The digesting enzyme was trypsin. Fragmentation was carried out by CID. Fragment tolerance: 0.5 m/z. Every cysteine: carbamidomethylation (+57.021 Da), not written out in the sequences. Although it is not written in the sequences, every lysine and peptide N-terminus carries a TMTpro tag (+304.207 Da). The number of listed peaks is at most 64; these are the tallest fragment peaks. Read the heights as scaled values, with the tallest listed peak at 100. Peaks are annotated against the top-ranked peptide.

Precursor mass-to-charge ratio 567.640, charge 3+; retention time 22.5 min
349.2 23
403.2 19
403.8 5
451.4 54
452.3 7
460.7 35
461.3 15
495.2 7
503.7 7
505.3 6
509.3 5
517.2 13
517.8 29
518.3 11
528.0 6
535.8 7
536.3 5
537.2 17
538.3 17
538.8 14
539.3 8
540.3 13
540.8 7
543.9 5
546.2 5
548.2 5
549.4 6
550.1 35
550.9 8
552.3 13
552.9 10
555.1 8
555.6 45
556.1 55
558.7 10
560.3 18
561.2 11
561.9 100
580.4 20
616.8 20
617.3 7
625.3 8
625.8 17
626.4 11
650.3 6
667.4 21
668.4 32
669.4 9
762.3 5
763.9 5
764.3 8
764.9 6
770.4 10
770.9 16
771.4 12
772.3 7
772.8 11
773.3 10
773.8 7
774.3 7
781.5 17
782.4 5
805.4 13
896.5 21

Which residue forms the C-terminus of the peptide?
Lysine, i.e. K.

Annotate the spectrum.
y1 +K at 451.4 | y2 +E at 580.4 | y3 +S at 667.4 | y4 +N at 781.5 | y5 +D at 896.5 | y6 2+ +H at 517.2 | b3 +YSL at 668.4 | b4 +H at 805.4 | b4 2+ at 403.2 | b5 2+ +D at 460.7 | b8 2+ +NSE at 625.8 | b7-H2O 2+ at 552.3 | y1 isotope at 452.3 | b3 isotope at 669.4 | y4 isotope at 782.4

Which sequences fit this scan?
YSLHDNSEK
Reliability: 99%

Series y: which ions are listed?
y1, y2, y3, y4, y5 and y6.

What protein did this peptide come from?
Condensin-2 complex subunit G2 (NCAPG2, Q86XI2), residues 466 to 474.

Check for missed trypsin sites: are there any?
None were missed.

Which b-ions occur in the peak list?
b3, b4, b5 and b8.